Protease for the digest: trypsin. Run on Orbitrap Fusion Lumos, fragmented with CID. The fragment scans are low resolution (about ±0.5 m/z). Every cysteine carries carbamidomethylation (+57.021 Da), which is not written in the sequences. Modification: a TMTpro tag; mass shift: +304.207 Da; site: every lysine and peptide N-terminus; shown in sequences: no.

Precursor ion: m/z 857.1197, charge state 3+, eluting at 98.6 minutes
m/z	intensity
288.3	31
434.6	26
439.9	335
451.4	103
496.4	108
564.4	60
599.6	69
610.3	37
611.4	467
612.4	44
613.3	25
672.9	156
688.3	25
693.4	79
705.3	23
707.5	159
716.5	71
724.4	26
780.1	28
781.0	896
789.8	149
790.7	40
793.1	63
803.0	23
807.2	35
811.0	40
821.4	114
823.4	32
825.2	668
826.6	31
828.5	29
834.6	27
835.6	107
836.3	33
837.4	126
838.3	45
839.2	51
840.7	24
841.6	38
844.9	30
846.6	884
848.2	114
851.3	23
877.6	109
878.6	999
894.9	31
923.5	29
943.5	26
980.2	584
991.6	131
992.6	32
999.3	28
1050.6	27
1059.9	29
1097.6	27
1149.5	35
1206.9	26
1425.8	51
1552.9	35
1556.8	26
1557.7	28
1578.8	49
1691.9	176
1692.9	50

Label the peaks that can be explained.
451.4 y(1) +K, 611.4 y(2) +C, 724.4 y(3) +I, 878.6 y(5) +PG, 439.9 y(5)²⁺, 991.6 y(6) +L, 496.4 y(6)²⁺, 1425.8 y(10), 693.4 b(4), 943.5 b(6) +YS, 672.9 b(10)²⁺, 716.5 b(11)²⁺ +S, 1578.8 b(12) +F, 789.8 b(12)²⁺, 1691.9 b(13) +L, 846.6 b(13)²⁺, 894.9 b(14)²⁺ +P, 923.5 b(15)²⁺ +G, 980.2 b(16)²⁺ +I, 707.5 b(11)-H2O²⁺, 781.0 b(12)-H2O²⁺, 837.4 b(13)-H2O²⁺, 828.5 a(5), 612.4 y(2) iso1, 992.6 y(6) iso1, 1692.9 b(13) iso1

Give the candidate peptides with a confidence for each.
SSTIYSNSAESFLPGICK
How sure: 99%

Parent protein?
Kinesin-like protein KIF14 (KIF14, Q15058), residues 1226 to 1243.

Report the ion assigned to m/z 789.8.
m/z 789.8, ion b(12)²⁺, the first 12 residues (SSTIYSNSAESF), charge 2+.